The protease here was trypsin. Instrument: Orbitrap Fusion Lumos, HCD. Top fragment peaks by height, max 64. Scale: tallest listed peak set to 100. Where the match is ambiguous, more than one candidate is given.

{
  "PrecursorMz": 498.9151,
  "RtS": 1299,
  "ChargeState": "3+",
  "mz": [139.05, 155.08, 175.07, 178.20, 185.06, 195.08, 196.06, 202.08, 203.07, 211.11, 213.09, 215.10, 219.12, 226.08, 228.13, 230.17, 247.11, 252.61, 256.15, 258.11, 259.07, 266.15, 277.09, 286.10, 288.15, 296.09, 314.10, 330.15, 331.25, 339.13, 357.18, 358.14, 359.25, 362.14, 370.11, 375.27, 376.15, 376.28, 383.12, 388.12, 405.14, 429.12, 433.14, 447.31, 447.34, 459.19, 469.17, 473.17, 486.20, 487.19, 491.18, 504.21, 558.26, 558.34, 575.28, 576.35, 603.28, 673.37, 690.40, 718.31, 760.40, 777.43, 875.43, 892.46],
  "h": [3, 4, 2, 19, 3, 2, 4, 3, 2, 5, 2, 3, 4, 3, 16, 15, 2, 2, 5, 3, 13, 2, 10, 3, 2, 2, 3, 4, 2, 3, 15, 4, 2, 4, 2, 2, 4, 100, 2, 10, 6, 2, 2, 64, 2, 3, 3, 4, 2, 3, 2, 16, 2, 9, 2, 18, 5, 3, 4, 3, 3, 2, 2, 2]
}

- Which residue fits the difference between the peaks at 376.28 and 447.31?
  It works out to 71.03, which fits alanine (A) (residue mass 71.04).

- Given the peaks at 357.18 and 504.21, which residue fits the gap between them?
  Observed difference: 147.03. Matching residue: methionine (M) with oxidation. Residue mass: 147.04.

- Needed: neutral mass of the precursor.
  1493.723 Da; that is (m/z − 1.00728) times 3.

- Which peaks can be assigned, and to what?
  y1 at 376.28, y2 at 447.31, y3 at 576.35, y4 at 690.40, y5 at 777.43, y6 at 892.46, b2 at 228.13, b3 at 357.18, b4 at 504.21, b5 at 603.28, b6 at 718.31, y1-NH3 at 359.25, y3-H2O at 558.34, y4-NH3 at 673.37, y5-NH3 at 760.40, y6-NH3 at 875.43, b2-NH3 at 211.11, b4-H2O at 486.20, b4-NH3 at 487.19, a5 at 575.28, internal-DS-CO at 175.07, internal-DS-H2O at 185.06, internal-SN at 202.08, internal-DS at 203.07, internal-VD at 215.10, internal-M[Oxidation]V-CO at 219.12, internal-M[Oxidation]V at 247.11, internal-QE at 258.11, internal-EM[Oxidation]-H2O at 259.07, internal-EM[Oxidation] at 277.09, internal-EM[Oxidation]V-H2O at 358.14, internal-M[Oxidation]VD at 362.14, internal-EM[Oxidation]V at 376.15, internal-QEM[Oxidation] at 405.14, internal-EM[Oxidation]VD at 491.18, whole tag at 230.17

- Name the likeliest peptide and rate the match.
  VQEM[Oxidation]VDSNEAK[TMT6plex]
Est. probability: 99%

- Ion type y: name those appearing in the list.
  y1, y2, y3, y4, y5 and y6.

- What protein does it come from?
  GTPase-activating protein and VPS9 domain-containing protein 1 (Gapvd1, Q6PAR5), residues 247 to 257.

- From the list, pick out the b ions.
  b2, b3, b4, b5 and b6.

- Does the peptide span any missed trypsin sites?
  None present.